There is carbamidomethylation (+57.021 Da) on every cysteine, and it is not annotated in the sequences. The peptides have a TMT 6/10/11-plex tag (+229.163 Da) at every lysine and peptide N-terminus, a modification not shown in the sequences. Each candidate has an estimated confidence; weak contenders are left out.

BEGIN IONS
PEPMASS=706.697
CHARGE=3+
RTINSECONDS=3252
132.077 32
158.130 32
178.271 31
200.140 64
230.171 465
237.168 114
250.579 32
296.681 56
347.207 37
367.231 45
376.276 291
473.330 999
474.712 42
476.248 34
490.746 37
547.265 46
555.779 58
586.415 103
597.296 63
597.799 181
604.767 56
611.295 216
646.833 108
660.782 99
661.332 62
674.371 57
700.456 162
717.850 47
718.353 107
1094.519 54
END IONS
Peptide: HRS[Phospho]EEENQVNLPK [near certain]
Modified residues: phosphorylation on S3 | Calculated monoisotopic mass: 2117.0672 Da | Explained intensity: 69% | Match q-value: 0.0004 | Protein: GTP cyclohydrolase 1 (Gch1, Q05915) | Location: 49-61 | Species: Mus musculus | Observed mass: 2117.069 Da | Stretches of unproven order: R2-E5, E6-V9
Fragment ions: {"376.276": "y1+", "473.330": "y2+", "237.168": "y2++", "586.415": "y3+", "700.456": "y4+", "367.231": "b1+", "474.712": "b5++", "296.681": "b3-H3PO4++", "547.265": "b7-H3PO4++", "611.295": "b8-H3PO4++", "717.850": "b10-H3PO4++", "230.171": "whole tag"}

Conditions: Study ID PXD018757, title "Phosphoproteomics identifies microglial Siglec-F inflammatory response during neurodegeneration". Origin (species): Mus musculus. Experimental condition: method: TMT labelled, phosphopeptide enrichment, LC-MS/MS. The protein sample was treated with trypsin for digestion. How were the ions fragmented? By HCD.